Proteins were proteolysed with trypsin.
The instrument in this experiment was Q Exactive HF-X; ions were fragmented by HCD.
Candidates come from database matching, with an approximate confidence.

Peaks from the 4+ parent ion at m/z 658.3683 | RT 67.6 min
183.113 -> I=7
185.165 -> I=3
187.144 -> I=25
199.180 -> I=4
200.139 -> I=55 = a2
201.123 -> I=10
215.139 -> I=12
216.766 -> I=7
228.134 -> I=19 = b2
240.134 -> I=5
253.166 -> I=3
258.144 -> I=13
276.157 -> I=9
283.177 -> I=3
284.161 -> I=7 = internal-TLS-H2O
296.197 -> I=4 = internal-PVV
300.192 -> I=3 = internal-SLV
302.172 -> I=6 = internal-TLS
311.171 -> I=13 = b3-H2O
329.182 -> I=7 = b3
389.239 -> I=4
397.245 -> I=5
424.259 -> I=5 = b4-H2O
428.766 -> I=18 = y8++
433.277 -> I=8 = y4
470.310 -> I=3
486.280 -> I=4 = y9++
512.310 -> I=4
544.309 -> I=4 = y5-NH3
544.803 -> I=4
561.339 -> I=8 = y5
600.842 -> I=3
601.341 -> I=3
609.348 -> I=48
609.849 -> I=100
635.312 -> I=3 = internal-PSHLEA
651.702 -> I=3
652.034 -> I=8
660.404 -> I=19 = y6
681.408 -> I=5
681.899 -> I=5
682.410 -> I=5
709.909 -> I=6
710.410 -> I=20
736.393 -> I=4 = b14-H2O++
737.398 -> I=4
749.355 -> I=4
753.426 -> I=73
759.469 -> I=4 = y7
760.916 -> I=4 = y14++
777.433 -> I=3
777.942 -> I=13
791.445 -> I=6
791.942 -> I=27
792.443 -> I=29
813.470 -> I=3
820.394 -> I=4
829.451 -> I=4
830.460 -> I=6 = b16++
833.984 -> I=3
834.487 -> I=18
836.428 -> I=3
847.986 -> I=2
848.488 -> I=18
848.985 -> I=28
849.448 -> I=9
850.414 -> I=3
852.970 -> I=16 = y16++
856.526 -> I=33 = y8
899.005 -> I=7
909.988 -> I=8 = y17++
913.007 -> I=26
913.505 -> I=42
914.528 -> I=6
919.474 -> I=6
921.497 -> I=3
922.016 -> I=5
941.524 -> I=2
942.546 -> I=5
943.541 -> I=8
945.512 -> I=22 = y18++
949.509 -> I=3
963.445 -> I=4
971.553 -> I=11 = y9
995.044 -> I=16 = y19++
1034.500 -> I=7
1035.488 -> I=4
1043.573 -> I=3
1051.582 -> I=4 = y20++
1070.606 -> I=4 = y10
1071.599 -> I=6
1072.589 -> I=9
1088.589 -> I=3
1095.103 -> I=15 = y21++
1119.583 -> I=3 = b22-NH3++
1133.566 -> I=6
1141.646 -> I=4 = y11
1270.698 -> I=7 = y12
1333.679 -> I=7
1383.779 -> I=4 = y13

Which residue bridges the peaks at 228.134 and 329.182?
The interval measures 101.048 and matches threonine (T), residue mass 101.048.

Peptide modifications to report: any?
No modifications to list.

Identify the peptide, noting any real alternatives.
NITLSLVANPSHLEAVDPVVQGKTK
Estimated confidence: firm, 99%
Competing matches: none in contention

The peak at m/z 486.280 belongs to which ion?
Peak m/z 486.280 -> y9++: the last 9 residues (DPVVQGKTK), charge 2+.